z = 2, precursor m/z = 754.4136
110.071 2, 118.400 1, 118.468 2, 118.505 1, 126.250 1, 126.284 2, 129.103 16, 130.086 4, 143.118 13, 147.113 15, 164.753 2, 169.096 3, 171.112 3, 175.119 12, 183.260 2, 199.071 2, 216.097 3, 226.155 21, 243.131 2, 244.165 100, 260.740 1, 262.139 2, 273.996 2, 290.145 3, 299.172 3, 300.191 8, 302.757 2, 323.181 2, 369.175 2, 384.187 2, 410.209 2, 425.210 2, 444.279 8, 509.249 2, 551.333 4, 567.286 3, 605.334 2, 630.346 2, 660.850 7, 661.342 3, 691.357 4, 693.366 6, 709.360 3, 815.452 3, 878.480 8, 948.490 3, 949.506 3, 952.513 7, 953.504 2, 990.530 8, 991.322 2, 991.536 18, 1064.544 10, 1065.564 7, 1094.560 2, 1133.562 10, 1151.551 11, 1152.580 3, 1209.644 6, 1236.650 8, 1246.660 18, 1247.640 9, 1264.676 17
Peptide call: AVQSGLHK[+57.0215]ADSIPK (90%)
Modifications: carbamidomethylation on K8
Chemical formula: C65H110N20O21
Calculated monoisotopic mass: 1506.8154 Da
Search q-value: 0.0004
Protein's organism: Drosophila melanogaster
Observed mass: 1506.813 Da
Residues whose order the peaks leave open: A1-V2, S4-L6, S11-I12
Explained peaks:
110.071  imm H
129.103  y1-H2O
130.086  y1-NH3
143.118  a2
147.113  y1
171.112  b2
216.097  internal-QS
226.155  y2-H2O
244.165  y2
299.172  b3
323.181  internal-HK[+57.0215]
369.175  b4-NH3
425.210  b5-H2O
444.279  y4
509.249  internal-HK[+57.0215]AD
567.286  b11-H2O 2+
605.334  y11 2+
630.346  y6
660.850  y12-NH3 2+
693.366  b7
815.452  y7
878.480  b8
949.506  b9
952.513  y8
1064.544  b10
1133.562  b11-H2O
1209.644  y11
1246.660  b12-H2O
1247.640  b12-NH3
1264.676  b12

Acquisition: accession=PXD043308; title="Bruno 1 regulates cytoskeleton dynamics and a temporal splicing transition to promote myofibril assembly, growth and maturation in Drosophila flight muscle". Sample from Drosophila melanogaster. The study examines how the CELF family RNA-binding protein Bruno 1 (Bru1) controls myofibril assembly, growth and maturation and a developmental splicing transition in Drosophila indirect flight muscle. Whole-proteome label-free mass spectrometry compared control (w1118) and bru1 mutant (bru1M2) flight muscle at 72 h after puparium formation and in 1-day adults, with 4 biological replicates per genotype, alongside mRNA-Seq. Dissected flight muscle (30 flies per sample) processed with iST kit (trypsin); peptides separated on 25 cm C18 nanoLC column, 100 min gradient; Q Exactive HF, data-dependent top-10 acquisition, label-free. The sample: material: flight muscle. Protease used: trypsin. Setup: Q Exactive HF, HCD.